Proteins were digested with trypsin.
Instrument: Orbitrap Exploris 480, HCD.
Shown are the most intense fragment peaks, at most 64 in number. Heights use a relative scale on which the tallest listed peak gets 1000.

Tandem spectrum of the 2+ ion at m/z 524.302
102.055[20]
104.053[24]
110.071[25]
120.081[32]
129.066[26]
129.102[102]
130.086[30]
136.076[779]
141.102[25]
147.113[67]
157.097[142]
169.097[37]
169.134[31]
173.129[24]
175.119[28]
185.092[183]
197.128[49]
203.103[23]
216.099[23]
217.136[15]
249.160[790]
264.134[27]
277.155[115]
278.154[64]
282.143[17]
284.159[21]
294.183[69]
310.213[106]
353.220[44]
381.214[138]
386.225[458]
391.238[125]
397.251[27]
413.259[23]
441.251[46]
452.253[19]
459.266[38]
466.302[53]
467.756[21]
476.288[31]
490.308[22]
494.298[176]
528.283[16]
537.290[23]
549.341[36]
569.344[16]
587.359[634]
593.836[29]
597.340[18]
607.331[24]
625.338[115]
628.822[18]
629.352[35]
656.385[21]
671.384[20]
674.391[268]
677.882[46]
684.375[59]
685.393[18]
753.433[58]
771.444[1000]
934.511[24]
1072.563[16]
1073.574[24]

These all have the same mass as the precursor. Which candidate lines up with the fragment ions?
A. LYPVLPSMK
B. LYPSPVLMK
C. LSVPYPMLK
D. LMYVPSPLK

B, which is LYPSPVLMK. Matched b and y ions stand at 8 for A, 12 for B, 5 for C and 3 for D.

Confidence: 0.99
Ion assignments: 147.11 y(1), 278.15 y(2), 391.24 y(3), 490.31 y(4), 587.36 y(5), 294.18 y(5)++, 674.39 y(6), 771.44 y(7), 386.23 y(7)++, 934.51 y(8), 467.76 y(8)++, 277.16 b(2), 129.10 y(1)-H2O, 130.09 y(1)-NH3, 656.39 y(6)-H2O, 753.43 y(7)-H2O, 249.16 a(2), 157.10 PS-CO internal, 169.13 PV-CO internal, 185.09 PS internal, 197.13 PV internal, 264.13 PSP-H2O internal, 282.14 PSP internal, 284.16 SPV internal, 310.21 PVL internal, 381.21 PSPV internal, 441.25 PVLM internal, 494.30 PSPVL internal, 625.34 PSPVLM internal, 104.05 immonium M, 136.08 immonium Y